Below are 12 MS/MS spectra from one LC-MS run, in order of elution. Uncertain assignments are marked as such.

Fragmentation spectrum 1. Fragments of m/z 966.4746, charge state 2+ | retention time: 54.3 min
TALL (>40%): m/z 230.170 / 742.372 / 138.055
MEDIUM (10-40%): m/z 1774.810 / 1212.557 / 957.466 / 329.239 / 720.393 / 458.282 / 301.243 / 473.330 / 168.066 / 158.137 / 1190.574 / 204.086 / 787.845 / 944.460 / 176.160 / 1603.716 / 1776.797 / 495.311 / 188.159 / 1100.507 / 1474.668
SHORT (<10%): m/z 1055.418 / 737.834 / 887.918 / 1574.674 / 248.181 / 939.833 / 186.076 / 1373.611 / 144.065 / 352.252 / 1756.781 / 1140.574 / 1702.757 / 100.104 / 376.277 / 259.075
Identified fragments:
m/z 376.277: y1
m/z 473.330: y2
m/z 720.393: y4
m/z 1373.611: y11
m/z 1474.668: y12
m/z 737.834: y12^2+
m/z 1603.716: y13
m/z 329.239: b1
m/z 458.282: b2
m/z 1212.557: b10
m/z 301.243: a1
m/z 957.466: parent-18^2+
m/z 230.170: cleaved tag
Shortlist: {"(tmt)-VETGSEATADSC(cam)PK(tmt) plus a sodium ion in place of a proton (+21.982 Da), site not determined": 0.90}
Neutral mass: 1930.935 Da

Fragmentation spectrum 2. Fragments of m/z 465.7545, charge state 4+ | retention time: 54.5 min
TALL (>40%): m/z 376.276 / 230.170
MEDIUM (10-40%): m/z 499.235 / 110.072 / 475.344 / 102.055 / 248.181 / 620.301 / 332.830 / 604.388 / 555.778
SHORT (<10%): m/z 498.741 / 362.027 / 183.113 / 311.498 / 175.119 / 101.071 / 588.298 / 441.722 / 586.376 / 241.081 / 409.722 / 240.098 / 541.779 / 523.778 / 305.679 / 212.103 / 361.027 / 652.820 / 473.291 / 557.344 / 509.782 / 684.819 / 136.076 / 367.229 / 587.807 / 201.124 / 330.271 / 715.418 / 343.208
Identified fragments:
m/z 376.276: y1
m/z 475.344: y2
m/z 604.388: y3
m/z 586.376: y3-18
m/z 715.418: y4-18
m/z 240.098: b2-18
m/z 241.081: b2-17
m/z 441.722: b5-17^2+
m/z 498.741: b6-18^2+
m/z 499.235: b6-17^2+
m/z 555.778: b7-17^2+
m/z 620.301: b8-17^2+
m/z 684.819: b9-17^2+
m/z 101.071: a1
m/z 473.291: int. K(tmt)D
m/z 102.055: imm. E
m/z 110.072: imm. H
m/z 230.170: cleaved tag
Shortlist: {"QEM(ox)HK(tmt)DLEEVK(tmt)": 0.50, "QEMH(ox)K(tmt)DLEEVK(tmt)": 0.05}
The site of the modification is ambiguous.
Neutral mass: 1858.989 Da

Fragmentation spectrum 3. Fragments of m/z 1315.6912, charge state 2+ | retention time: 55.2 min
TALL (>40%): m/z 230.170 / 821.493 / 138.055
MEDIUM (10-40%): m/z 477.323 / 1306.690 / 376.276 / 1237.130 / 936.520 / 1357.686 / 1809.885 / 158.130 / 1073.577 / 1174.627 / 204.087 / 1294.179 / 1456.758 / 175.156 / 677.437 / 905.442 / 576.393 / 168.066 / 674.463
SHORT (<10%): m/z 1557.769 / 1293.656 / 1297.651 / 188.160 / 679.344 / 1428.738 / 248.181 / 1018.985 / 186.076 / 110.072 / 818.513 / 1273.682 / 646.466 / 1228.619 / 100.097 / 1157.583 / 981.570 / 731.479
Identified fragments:
m/z 376.276: y1
m/z 477.323: y2
m/z 576.393: y3
m/z 677.437: y4
m/z 821.493: y6
m/z 936.520: y7
m/z 1073.577: y8
m/z 1174.627: y9
m/z 1273.682: y10
m/z 1157.583: y17^2+
m/z 674.463: b2
m/z 731.479: b3
m/z 818.513: b4
m/z 981.570: b5
m/z 1228.619: b7
m/z 1357.686: b8
m/z 1456.758: b9
m/z 1557.769: b10
m/z 1809.885: b12
m/z 905.442: b12^2+
m/z 1018.985: b15-18^2+
m/z 646.466: a2
m/z 1306.690: parent-18^2+
m/z 110.072: imm. H
m/z 230.170: cleaved tag
Shortlist: {"(tmt)-SK(tmt)GSYSC(cam)EVTHDGSTVTK(tmt)": 0.75}
Neutral mass: 2629.368 Da

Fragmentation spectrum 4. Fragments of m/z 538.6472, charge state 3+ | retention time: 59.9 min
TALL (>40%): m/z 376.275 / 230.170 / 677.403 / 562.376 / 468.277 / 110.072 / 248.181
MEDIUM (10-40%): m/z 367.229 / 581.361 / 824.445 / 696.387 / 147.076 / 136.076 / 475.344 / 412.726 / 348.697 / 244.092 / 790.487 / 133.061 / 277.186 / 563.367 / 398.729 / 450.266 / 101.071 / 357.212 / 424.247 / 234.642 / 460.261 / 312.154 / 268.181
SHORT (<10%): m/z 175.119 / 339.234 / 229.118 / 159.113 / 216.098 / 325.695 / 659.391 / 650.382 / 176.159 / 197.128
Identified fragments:
m/z 376.275: y1
m/z 475.344: y2
m/z 562.376: y3
m/z 677.403: y4
m/z 790.487: y5
m/z 367.229: b1
m/z 468.277: b2
m/z 234.642: b2^2+
m/z 581.361: b3
m/z 696.387: b4
m/z 348.697: b4^2+
m/z 824.445: b5
m/z 412.726: b5^2+
m/z 659.391: y4-18
m/z 450.266: b2-18
m/z 460.261: b6-18^2+
m/z 339.234: a1
m/z 216.098: int. N(deam)Q-28
m/z 229.118: int. LN(deam)
m/z 244.092: int. N(deam)Q
m/z 101.071: imm. Q
m/z 110.072: imm. H
m/z 230.170: cleaved tag
Shortlist: {"(tmt)-HTLN(deam)QIDSVK(tmt)": 0.99}
Modified residues: a TMT 6/10/11-plex tag on the N-terminus, deamidation on N4 and a TMT 6/10/11-plex tag on K10
Organism: Bos taurus
Neutral mass: 1612.920 Da

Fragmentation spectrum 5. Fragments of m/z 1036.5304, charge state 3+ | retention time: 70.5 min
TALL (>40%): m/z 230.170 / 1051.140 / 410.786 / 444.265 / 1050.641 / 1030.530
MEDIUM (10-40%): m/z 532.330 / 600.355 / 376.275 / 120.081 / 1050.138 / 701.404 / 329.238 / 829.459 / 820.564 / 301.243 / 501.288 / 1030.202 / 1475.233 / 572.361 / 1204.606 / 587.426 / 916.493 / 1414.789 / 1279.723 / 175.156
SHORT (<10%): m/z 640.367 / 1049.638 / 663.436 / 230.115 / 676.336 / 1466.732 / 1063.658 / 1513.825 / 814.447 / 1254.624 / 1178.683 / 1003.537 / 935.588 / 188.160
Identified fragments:
m/z 376.275: y1
m/z 820.564: y3
m/z 410.786: y3^2+
m/z 935.588: y4
m/z 1063.658: y5
m/z 532.330: y5^2+
m/z 1178.683: y6
m/z 1279.723: y7
m/z 640.367: y7^2+
m/z 1513.825: y9
m/z 1254.624: y18^2+
m/z 329.238: b1
m/z 444.265: b2
m/z 501.288: b3
m/z 600.355: b4
m/z 701.404: b5
m/z 829.459: b6
m/z 916.493: b7
m/z 1204.606: b10
m/z 301.243: a1
m/z 572.361: a4
m/z 1030.530: parent-18^3+
m/z 230.115: int. TQ
m/z 120.081: imm. F
m/z 230.170: cleaved tag
Shortlist: {"(tmt)-VDGVTQSSSNFQN(deam)SFTDQDSK(tmt)K(tmt)": 0.70, "(tmt)-VDGVTQSSSNFQNSFTDQDSK(tmt)K(tmt) selected as M+1": 0.15, "(tmt)-VDGVTQSSSNFQ(deam)NSFTDQDSK(tmt)K(tmt)": 0.10}
Neutral mass: 3106.569 Da

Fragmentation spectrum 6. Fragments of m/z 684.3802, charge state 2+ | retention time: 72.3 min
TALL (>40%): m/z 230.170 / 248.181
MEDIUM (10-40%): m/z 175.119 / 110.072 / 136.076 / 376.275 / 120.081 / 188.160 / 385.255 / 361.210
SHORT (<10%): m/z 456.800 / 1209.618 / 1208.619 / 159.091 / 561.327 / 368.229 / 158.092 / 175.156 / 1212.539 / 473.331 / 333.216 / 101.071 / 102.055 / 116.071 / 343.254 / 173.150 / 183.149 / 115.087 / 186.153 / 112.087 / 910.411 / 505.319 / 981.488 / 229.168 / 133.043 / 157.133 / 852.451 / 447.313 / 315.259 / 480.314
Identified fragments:
m/z 175.119: y1
m/z 385.255: y3
m/z 361.210: b1
m/z 561.327: b3
m/z 852.451: b5
m/z 981.488: b6
m/z 158.092: y1-17
m/z 368.229: y3-17
m/z 333.216: a1
m/z 101.071: imm. Q
m/z 102.055: imm. E
m/z 112.087: imm. R-17
m/z 136.076: imm. Y
m/z 230.170: cleaved tag
Shortlist: {"(tmt)-MLSYQEPLR selected as M+2": 0.99}
Modified residues: a TMT 6/10/11-plex tag on the N-terminus
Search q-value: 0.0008
Organism: Bos taurus
Neutral mass: 1366.746 Da (M+2 peak)

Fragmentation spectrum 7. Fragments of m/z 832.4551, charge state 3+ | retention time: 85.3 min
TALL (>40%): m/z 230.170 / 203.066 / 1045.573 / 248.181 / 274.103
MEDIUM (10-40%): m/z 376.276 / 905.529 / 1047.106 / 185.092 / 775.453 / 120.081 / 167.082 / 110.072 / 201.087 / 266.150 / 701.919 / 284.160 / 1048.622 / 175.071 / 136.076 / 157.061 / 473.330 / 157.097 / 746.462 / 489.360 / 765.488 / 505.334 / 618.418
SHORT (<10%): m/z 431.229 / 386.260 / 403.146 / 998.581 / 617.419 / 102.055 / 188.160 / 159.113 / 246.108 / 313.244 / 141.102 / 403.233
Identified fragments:
m/z 376.276: y1
m/z 489.360: y2
m/z 617.419: y3
m/z 746.462: y4
m/z 1045.573: y7
m/z 701.919: y8^2+
m/z 775.453: y9^2+
m/z 905.529: y11^2+
m/z 998.581: y13^2+
m/z 1047.106: y14^2+
m/z 203.066: b2
m/z 274.103: b3
m/z 403.146: b4
m/z 175.071: a2
m/z 246.108: a3
m/z 157.097: int. PS-28
m/z 167.082: int. PS-18
m/z 185.092: int. PS
m/z 201.087: int. AE
m/z 266.150: int. PSV-18
m/z 284.160: int. PSV
m/z 431.229: int. PSVF
m/z 505.334: int. FK(tmt)
m/z 618.418: int. LFK(tmt)
m/z 765.488: int. FLFK(tmt)
m/z 102.055: imm. E
m/z 120.081: imm. F
m/z 230.170: cleaved tag
Shortlist: {"SDAEPSVFLFK(tmt)PSDEQLK(tmt)": 0.99}
Modified residues: a TMT 6/10/11-plex tag on K11 and a TMT 6/10/11-plex tag on K18
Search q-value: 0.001
Organism: Bos taurus
Neutral mass: 2494.343 Da

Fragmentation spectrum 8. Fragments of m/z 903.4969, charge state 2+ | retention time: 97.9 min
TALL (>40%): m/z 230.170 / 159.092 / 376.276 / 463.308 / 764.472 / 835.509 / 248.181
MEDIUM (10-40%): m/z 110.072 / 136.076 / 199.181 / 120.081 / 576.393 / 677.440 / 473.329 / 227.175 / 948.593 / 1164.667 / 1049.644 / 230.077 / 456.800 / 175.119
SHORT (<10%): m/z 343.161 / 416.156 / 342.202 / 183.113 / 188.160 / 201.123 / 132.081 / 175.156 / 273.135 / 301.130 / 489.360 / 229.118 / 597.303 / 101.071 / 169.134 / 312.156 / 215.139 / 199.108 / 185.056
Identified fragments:
m/z 376.276: y1
m/z 463.308: y2
m/z 576.393: y3
m/z 677.440: y4
m/z 764.472: y5
m/z 835.509: y6
m/z 948.593: y7
m/z 1049.644: y8
m/z 1164.667: y9
m/z 227.175: b2
m/z 342.202: b3
m/z 199.181: a2
m/z 183.113: int. LS-18
m/z 201.123: int. LS
m/z 215.139: int. TL
m/z 229.118: int. LD
m/z 230.077: int. DN
m/z 273.135: int. NW-28
m/z 301.130: int. NW
m/z 343.161: int. LDN
m/z 416.156: int. DNW
m/z 159.092: imm. W
m/z 230.170: cleaved tag
Shortlist: {"LLDNWDTLASTLSK(tmt)": 0.99}
Modified residues: a TMT 6/10/11-plex tag on K14
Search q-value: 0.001
Organism: Bos taurus
Neutral mass: 1804.979 Da

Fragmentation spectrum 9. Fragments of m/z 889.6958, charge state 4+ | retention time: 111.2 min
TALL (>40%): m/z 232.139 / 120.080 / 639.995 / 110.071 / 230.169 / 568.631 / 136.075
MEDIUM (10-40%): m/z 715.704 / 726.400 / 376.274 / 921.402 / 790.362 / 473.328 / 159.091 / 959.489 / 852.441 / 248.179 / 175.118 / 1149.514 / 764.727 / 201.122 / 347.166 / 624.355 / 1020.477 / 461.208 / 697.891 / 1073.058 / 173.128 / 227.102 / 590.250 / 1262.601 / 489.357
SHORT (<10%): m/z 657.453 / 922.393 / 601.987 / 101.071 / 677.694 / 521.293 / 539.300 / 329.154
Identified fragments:
m/z 175.118: y1
m/z 232.139: y2
m/z 347.166: y3
m/z 461.208: y4
m/z 590.250: y5
m/z 790.362: y7
m/z 921.402: y8
m/z 1020.477: y9
m/z 1149.514: y10
m/z 1262.601: y11
m/z 539.300: b7^2+
m/z 624.355: b9^2+
m/z 697.891: b10^2+
m/z 726.400: b11^2+
m/z 852.441: b13^2+
m/z 568.631: b13^3+
m/z 959.489: b15^2+
m/z 639.995: b15^3+
m/z 677.694: b16^3+
m/z 1073.058: b17^2+
m/z 715.704: b17^3+
m/z 764.727: b18^3+
m/z 329.154: y3-18
m/z 173.128: int. SL-28
m/z 201.122: int. SL
m/z 110.071: imm. H
m/z 120.080: imm. F
m/z 136.075: imm. Y
m/z 230.169: cleaved tag
Shortlist: {"(tmt)-GRFPLYNLGFGHDVDLNFLEVMSLENN(deam)GR selected as M+2": 0.85}
Modified residues: a TMT 6/10/11-plex tag on the N-terminus and deamidation on N27
Organism: Bos taurus
Neutral mass: 3554.754 Da (M+2 peak)

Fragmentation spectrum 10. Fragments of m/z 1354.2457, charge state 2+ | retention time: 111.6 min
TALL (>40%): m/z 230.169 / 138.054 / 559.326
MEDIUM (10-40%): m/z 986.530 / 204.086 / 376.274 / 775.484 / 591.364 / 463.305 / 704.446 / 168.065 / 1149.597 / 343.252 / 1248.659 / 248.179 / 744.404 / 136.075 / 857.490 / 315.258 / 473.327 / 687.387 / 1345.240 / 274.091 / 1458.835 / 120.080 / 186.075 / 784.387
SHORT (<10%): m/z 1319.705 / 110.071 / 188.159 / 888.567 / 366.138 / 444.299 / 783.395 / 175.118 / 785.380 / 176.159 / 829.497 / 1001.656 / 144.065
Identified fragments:
m/z 376.274: y1
m/z 463.305: y2
m/z 591.364: y3
m/z 704.446: y4
m/z 775.484: y5
m/z 888.567: y6
m/z 1001.656: y7
m/z 1458.835: y11
m/z 343.252: b1
m/z 444.299: b2
m/z 559.326: b3
m/z 687.387: b4
m/z 744.404: b5
m/z 857.490: b6
m/z 986.530: b7
m/z 1149.597: b8
m/z 1248.659: b9
m/z 1319.705: b10
m/z 315.258: a1
m/z 829.497: a6
m/z 1345.240: parent-17^2+
m/z 136.075: imm. Y
m/z 230.169: cleaved tag
Shortlist: {"(tmt)-ITDQGLEYVAQEELLALQSK(tmt) selected as M+1": 0.85}
Modified residues: a TMT 6/10/11-plex tag on the N-terminus and a TMT 6/10/11-plex tag on K20
Organism: Bos taurus
Neutral mass: 2706.477 Da (M+1 peak)

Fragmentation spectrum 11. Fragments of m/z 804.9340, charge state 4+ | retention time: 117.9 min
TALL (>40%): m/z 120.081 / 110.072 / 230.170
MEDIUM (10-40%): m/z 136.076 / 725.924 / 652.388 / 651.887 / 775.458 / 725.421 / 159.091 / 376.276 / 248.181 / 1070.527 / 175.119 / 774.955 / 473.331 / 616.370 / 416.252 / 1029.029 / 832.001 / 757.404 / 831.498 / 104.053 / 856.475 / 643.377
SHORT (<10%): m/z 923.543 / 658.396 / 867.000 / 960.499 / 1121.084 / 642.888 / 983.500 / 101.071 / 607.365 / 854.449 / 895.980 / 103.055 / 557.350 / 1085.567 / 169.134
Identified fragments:
m/z 175.119: y1
m/z 854.449: y7
m/z 983.500: y8
m/z 1070.527: y9
m/z 557.350: b3
m/z 658.396: b4
m/z 867.000: b11^2+
m/z 923.543: b12^2+
m/z 110.072: imm. H
m/z 120.081: imm. F
m/z 136.076: imm. Y
m/z 230.170: cleaved tag
Shortlist: {"(tmt)-LVDTFLEDVK(tmt)NLYHSEAFSINFR selected as M+1": 0.90}
Modified residues: a TMT 6/10/11-plex tag on the N-terminus and a TMT 6/10/11-plex tag on K10
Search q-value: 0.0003
Organism: Bos taurus
Neutral mass: 3215.707 Da (M+1 peak)

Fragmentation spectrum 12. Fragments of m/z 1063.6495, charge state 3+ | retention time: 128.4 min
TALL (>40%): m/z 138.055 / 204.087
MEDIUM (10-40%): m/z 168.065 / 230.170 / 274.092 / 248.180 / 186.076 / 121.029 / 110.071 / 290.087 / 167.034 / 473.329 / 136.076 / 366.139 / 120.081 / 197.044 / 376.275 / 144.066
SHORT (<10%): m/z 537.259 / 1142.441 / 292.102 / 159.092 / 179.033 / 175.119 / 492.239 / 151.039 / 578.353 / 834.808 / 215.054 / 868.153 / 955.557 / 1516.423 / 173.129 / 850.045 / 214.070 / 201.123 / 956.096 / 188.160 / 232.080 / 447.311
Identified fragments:
m/z 376.275: y1
m/z 447.311: y2
m/z 578.353: y3
m/z 850.045: b9^2+
m/z 120.081: imm. F
m/z 136.076: imm. Y
m/z 230.170: cleaved tag
Shortlist: {"(tmt)-GQVLK(tmt)DLK(tmt)ELVFYYLIMAK(tmt) selected as M+1": 0.60}
Neutral mass: 3187.927 Da (M+1 peak)

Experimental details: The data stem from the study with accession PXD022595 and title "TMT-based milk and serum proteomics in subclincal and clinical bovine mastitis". Species of origin: Bos taurus. Conditions of this sample: material: serum. The digesting enzyme was trypsin. These spectra were measured on Q Exactive.